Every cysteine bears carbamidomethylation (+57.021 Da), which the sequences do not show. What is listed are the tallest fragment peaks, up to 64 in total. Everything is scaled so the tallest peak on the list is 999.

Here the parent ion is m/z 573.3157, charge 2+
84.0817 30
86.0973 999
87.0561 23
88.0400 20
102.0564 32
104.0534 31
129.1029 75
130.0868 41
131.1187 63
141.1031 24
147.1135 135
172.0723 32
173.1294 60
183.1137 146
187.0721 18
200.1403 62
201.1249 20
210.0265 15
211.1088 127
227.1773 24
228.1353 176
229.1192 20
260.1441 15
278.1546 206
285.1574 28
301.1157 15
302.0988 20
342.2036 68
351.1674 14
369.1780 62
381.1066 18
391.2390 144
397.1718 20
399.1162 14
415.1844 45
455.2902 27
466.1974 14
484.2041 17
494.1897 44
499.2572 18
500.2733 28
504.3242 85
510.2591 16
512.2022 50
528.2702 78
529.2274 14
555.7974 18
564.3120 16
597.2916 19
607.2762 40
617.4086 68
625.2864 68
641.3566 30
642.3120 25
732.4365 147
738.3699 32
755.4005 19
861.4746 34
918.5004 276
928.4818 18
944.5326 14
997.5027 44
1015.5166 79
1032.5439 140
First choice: LNGEDLLIMK (70%) / INGEDLLIMK (30%)
Mass alone cannot separate the I and L versions.
Measured neutral mass: 1144.617 Da
Fragment assignments for the leading candidate:
84.0817 30 imm K-NH3
86.0973 999 imm L/I
87.0561 23 imm N
88.0400 20 imm D
102.0564 32 imm E
104.0534 31 imm M
129.1029 75 y1-H2O+
130.0868 41 y1-NH3+
131.1187 63 none
141.1031 24 none
147.1135 135 y1+
172.0723 32 int(NG)
173.1294 60 none
183.1137 146 none
187.0721 18 int(GE)
200.1403 62 a2+
201.1249 20 int(DL-CO)
210.0265 15 none
211.1088 127 b2-NH3+
227.1773 24 int(LL)
228.1353 176 b2+
229.1192 20 int(DL)
260.1441 15 y2-H2O+
278.1546 206 y2+
285.1574 28 b3+
301.1157 15 int(NGE)
302.0988 20 int(GED)
342.2036 68 int(DLL)
351.1674 14 none
369.1780 62 none
381.1066 18 none
391.2390 144 y3+
397.1718 20 b4-NH3+
399.1162 14 none
415.1844 45 int(GEDL)
455.2902 27 int(DLLI)
466.1974 14 none
484.2041 17 none
494.1897 44 none
499.2572 18 none
500.2733 28 none
504.3242 85 y4+
510.2591 16 none
512.2022 50 b5-NH3+
528.2702 78 none
529.2274 14 b5+
555.7974 18 none
564.3120 16 precursor-H2O++
597.2916 19 none
607.2762 40 none
617.4086 68 y5+
625.2864 68 b6-NH3+
641.3566 30 none
642.3120 25 b6+
732.4365 147 y6+
738.3699 32 b7-NH3+
755.4005 19 b7+
861.4746 34 y7+
918.5004 276 y8+
928.4818 18 none
944.5326 14 none
997.5027 44 none
1015.5166 79 y9-NH3+
1032.5439 140 y9+

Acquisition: Digestion: trypsin. Instrument | Q Exactive.